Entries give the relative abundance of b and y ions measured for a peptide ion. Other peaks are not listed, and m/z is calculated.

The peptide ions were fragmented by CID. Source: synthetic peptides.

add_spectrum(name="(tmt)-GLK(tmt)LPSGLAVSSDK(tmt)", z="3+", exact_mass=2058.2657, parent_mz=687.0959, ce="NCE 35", mz_array=[287.192, 376.276, 379.270, 400.276, 435.812, 484.339, 491.303, 527.855, 556.366, 578.335, 595.335, 612.908, 648.426, 665.367, 697.960, 741.476, 757.534, 764.435, 784.992, 830.506, 835.472, 842.506, 870.618, 887.048, 948.556, 1005.578, 1092.610, 1189.663, 1224.808, 1295.845, 1302.747], intensity_array=[1, 31, 10, 2, 20, 1, 6, 7, 23, 15, 1, 57, 100, 42, 54, 15, 3, 22, 3, 4, 16, 30, 7, 2, 2, 4, 1, 9, 1, 1, 1], label=["b1", "y1", "b3 2+", "b2", "b4 2+", "b5 2+", "y2", "b6 2+", "b7 2+", "y3", "y10 2+", "b8 2+", "b9 2+", "y4", "b10 2+", "b11 2+", "b3", "y5", "b12 2+", "y12 2+", "y6", "b13 2+", "b4", "y13 2+", "y7", "y8", "y9", "y10", "b8", "b9", "y11"])

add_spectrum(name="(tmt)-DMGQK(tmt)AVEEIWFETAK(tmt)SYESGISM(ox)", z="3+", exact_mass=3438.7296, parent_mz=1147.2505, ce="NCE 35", mz_array=[345.197, 476.238, 509.791, 510.223, 545.310, 594.844, 639.265, 659.365, 661.318, 709.855, 723.887, 780.429, 802.329, 873.468, 889.361, 940.951, 947.003, 997.493, 1011.524, 1018.576, 1062.048, 1089.613, 1097.566, 1126.535, 1188.681, 1246.619, 1276.195, 1317.724, 1319.711, 1390.217, 1401.243, 1418.703, 1446.766, 1465.764, 1482.757, 1509.280, 1537.791, 1547.746, 1559.850, 1594.333, 1637.849, 1694.814, 1745.930, 1880.894, 1892.998, 1993.978], intensity_array=[8, 1, 3, 5, 8, 13, 3, 24, 4, 5, 68, 79, 3, 53, 7, 3, 25, 7, 32, 4, 33, 19, 44, 99, 5, 16, 100, 13, 28, 1, 32, 11, 5, 65, 3, 19, 24, 16, 11, 59, 7, 9, 4, 5, 1, 1], label=["b1", "b2", "b5 2+", "y5", "b6 2+", "b7 2+", "y6", "b8 2+", "b4", "y11 2+", "b9 2+", "b10 2+", "y7", "b11 2+", "y8", "y14 2+", "b12 2+", "y15 2+", "b13 2+", "b5", "b14 2+", "b6", "b15 2+", "y17 2+", "b7", "y9", "b16 2+", "b8", "b17 2+", "y20 2+", "b18 2+", "y11", "b9", "b19 2+", "y22 2+", "b20 2+", "b21 2+", "y12", "b10", "b22 2+", "b23 2+", "y13", "b11", "y14", "b12", "y15"])

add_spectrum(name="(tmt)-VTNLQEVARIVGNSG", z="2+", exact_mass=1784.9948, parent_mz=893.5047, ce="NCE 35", mz_array=[329.239, 387.217, 430.286, 433.204, 501.272, 544.329, 546.288, 620.864, 657.413, 677.406, 678.865, 702.389, 726.940, 729.389, 755.451, 773.426, 785.472, 812.473, 855.989, 872.495, 914.514, 1001.537, 1013.583, 1084.620, 1129.596, 1240.721, 1242.680, 1353.805, 1356.723, 1452.874, 1457.771, 1509.895], intensity_array=[25, 1, 12, 3, 2, 38, 3, 61, 35, 30, 2, 19, 100, 2, 22, 32, 40, 44, 43, 56, 56, 29, 29, 21, 32, 7, 25, 6, 22, 4, 73, 3], label=["b1", "y8 2+", "b2", "y5", "y10 2+", "b3", "y6", "b9 2+", "b4", "b10 2+", "y13 2+", "y7", "b11 2+", "y14 2+", "b12 2+", "y8", "b5", "b13 2+", "b14 2+", "y9", "b6", "y10", "b7", "b8", "y11", "b9", "y12", "b10", "y13", "b11", "y14", "b12"])

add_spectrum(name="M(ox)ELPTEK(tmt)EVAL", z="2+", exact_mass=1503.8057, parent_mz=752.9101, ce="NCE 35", mz_array=[277.085, 302.207, 390.169, 394.758, 431.250, 487.222, 537.789, 558.329, 588.270, 602.310, 614.871, 651.844, 679.392, 687.363, 717.312, 788.508, 917.551, 1018.598, 1074.570, 1115.651, 1203.613, 1228.735, 1302.681], intensity_array=[8, 1, 18, 1, 1, 3, 3, 10, 4, 15, 15, 75, 5, 100, 5, 5, 2, 1, 3, 37, 2, 4, 1], label=["b2", "y3", "b3", "y5 2+", "y4", "b4", "b7 2+", "y8 2+", "b5", "b8 2+", "y9 2+", "b9 2+", "y10 2+", "b10 2+", "b6", "y5", "y6", "y7", "b7", "y8", "b8", "y9", "b9"])

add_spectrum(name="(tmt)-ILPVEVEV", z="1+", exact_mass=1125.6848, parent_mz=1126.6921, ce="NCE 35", mz_array=[343.254, 456.338, 553.391, 652.460, 671.361, 781.502, 784.445, 880.570, 1009.613], intensity_array=[15, 64, 5, 27, 16, 95, 24, 89, 100], label=["b1", "b2", "b3", "b4", "y6", "b5", "y7", "b6", "b7"])

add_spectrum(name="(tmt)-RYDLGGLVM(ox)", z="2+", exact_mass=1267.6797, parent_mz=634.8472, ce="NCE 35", mz_array=[265.122, 386.271, 389.226, 417.737, 446.248, 492.249, 502.790, 549.335, 552.324, 605.333, 664.362, 777.446, 834.467, 891.489, 1004.573, 1103.641], intensity_array=[6, 2, 1, 2, 5, 1, 41, 1, 100, 16, 34, 4, 2, 4, 19, 16], label=["y2", "b1", "b4 2+", "b5 2+", "b6 2+", "y5", "b7 2+", "b2", "b8 2+", "y6", "b3", "b4", "b5", "b6", "b7", "b8"])

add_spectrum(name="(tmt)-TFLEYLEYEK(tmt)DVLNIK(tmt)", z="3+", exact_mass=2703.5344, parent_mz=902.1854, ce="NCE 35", mz_array=[331.218, 376.276, 478.286, 489.360, 591.370, 603.403, 708.945, 716.487, 720.413, 790.477, 815.555, 854.998, 883.476, 887.987, 911.540, 930.582, 945.500, 993.072, 995.035, 996.560, 1051.577, 1057.593, 1108.598, 1114.135, 1125.603, 1165.140, 1187.669, 1287.840, 1288.666, 1416.883, 1417.709, 1579.946, 1889.994], intensity_array=[6, 19, 10, 10, 12, 19, 5, 21, 26, 35, 36, 18, 16, 12, 4, 12, 100, 27, 34, 20, 24, 16, 41, 16, 20, 21, 23, 4, 6, 2, 9, 2, 1], label=["b1", "y1", "b2", "y2", "b3", "y3", "y8 2+", "y4", "b4", "y9 2+", "y5", "y10 2+", "b5", "b10 2+", "y11 2+", "y6", "b11 2+", "y12 2+", "b12 2+", "b6", "b13 2+", "y13 2+", "b14 2+", "y14 2+", "b7", "b15 2+", "y15 2+", "y7", "b8", "y8", "b9", "y9", "b11"])

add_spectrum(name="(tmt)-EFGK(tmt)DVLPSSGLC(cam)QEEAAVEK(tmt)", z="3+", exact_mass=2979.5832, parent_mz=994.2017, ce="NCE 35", mz_array=[359.213, 376.276, 460.784, 505.318, 506.281, 518.297, 563.303, 567.832, 604.387, 624.374, 646.821, 672.900, 675.424, 703.363, 716.416, 731.874, 746.461, 759.932, 775.390, 788.443, 818.906, 844.985, 867.432, 875.504, 920.561, 923.975, 925.000, 973.509, 1004.546, 1035.588, 1053.551, 1118.072, 1132.605, 1134.656, 1153.591, 1189.109, 1238.643, 1247.740, 1292.635, 1303.165, 1311.696, 1405.719, 1431.825, 1462.741, 1518.857, 1549.773, 1575.878, 1636.805, 1688.962, 1733.858, 1846.942, 1848.993, 1946.010], intensity_array=[5, 23, 5, 38, 12, 100, 2, 46, 45, 91, 1, 3, 57, 2, 13, 2, 51, 13, 2, 36, 3, 47, 75, 45, 12, 12, 32, 17, 22, 29, 50, 81, 18, 33, 71, 76, 53, 92, 25, 29, 21, 6, 3, 10, 3, 7, 4, 4, 5, 24, 3, 1, 7], label=["b1", "y1", "b4 2+", "y2", "b2", "b5 2+", "b3", "b6 2+", "y3", "b7 2+", "y9 2+", "b8 2+", "y4", "y10 2+", "b9 2+", "y11 2+", "y5", "b10 2+", "y12 2+", "b11 2+", "y13 2+", "b12 2+", "y14 2+", "y6", "b4", "y15 2+", "b13 2+", "y16 2+", "y7", "b5", "b15 2+", "b16 2+", "y8", "b6", "b17 2+", "b18 2+", "b19 2+", "b7", "y9", "b20 2+", "y20 2+", "y10", "b9", "y11", "b10", "y12", "b11", "y13", "b12", "y14", "y15", "b13", "y16"])

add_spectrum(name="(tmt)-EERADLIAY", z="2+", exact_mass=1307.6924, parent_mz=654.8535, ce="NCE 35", mz_array=[366.202, 415.714, 472.256, 528.798, 564.317, 943.505, 1056.589], intensity_array=[20, 80, 50, 50, 100, 30, 10], label=["y3", "b5 2+", "b6 2+", "b7 2+", "b8 2+", "b6", "b7"])

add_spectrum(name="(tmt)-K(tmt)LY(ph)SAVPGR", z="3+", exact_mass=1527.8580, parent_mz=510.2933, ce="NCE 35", mz_array=[175.119, 214.634, 232.140, 293.669, 294.218, 329.193, 350.760, 428.262, 471.726, 472.275, 499.299, 515.791, 551.309, 586.331, 587.428, 600.843, 649.370, 677.880, 700.512, 829.360, 942.444, 943.542, 1101.611, 1200.679], intensity_array=[13, 1, 2, 3, 32, 73, 16, 7, 8, 13, 7, 8, 70, 55, 53, 100, 3, 34, 1, 6, 12, 7, 1, 2], label=["y1", "y4 2+", "y2", "y6 2+", "b1 2+", "y3", "b2 2+", "y4", "y8 2+", "b3 2+", "y5", "b4 2+", "b5 2+", "y6", "b1", "b6 2+", "b7 2+", "b8 2+", "b2", "y7", "y8", "b3", "b5", "b6"])

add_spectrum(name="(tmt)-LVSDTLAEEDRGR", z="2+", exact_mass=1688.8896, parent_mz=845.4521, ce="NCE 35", mz_array=[343.254, 388.242, 442.323, 473.241, 503.268, 523.765, 529.355, 624.794, 632.311, 644.382, 674.329, 729.885, 745.429, 758.396, 761.354, 832.391, 858.513, 929.551, 945.475, 1046.522, 1058.593, 1161.549, 1187.636, 1248.582, 1302.663, 1347.650, 1458.764, 1515.785], intensity_array=[10, 27, 10, 1, 4, 3, 6, 1, 7, 100, 3, 5, 9, 22, 3, 2, 5, 10, 2, 39, 20, 2, 18, 3, 51, 3, 3, 5], label=["b1", "y3", "b2", "y8 2+", "y4", "y9 2+", "b3", "y11 2+", "y5", "b4", "y12 2+", "b11 2+", "b5", "b12 2+", "y6", "y7", "b6", "b7", "y8", "y9", "b8", "y10", "b9", "y11", "b10", "y12", "b11", "b12"])

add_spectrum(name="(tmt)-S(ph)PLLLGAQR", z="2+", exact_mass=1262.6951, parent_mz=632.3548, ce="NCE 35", mz_array=[303.178, 374.215, 397.169, 431.236, 544.320, 607.305, 657.404, 720.389, 833.474, 867.541, 890.495, 961.532, 1089.591], intensity_array=[1, 2, 38, 10, 15, 6, 6, 12, 9, 100, 2, 2, 4], label=["y2", "y3", "b1", "y4", "y5", "b3", "y6", "b4", "b5", "y8", "b6", "b7", "b8"])

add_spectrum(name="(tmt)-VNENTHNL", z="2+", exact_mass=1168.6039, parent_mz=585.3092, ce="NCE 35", mz_array=[246.145, 383.204, 462.740, 484.251, 519.762, 572.324, 598.294, 686.367, 787.415, 924.474], intensity_array=[1, 4, 17, 4, 100, 4, 1, 4, 16, 7], label=["y2", "y3", "b6 2+", "y4", "b7 2+", "b3", "y5", "b4", "b5", "b6"])

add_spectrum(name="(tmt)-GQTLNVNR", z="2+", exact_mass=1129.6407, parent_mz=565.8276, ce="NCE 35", mz_array=[175.119, 287.192, 289.162, 308.182, 388.230, 415.250, 502.273, 516.298, 615.357, 629.382, 716.405, 743.425, 842.493, 844.464, 956.536], intensity_array=[22, 15, 8, 2, 14, 29, 17, 51, 19, 54, 31, 99, 77, 22, 100], label=["y1", "b1", "y2", "y5 2+", "y3", "b2", "y4", "b3", "y5", "b4", "y6", "b5", "b6", "y7", "b7"])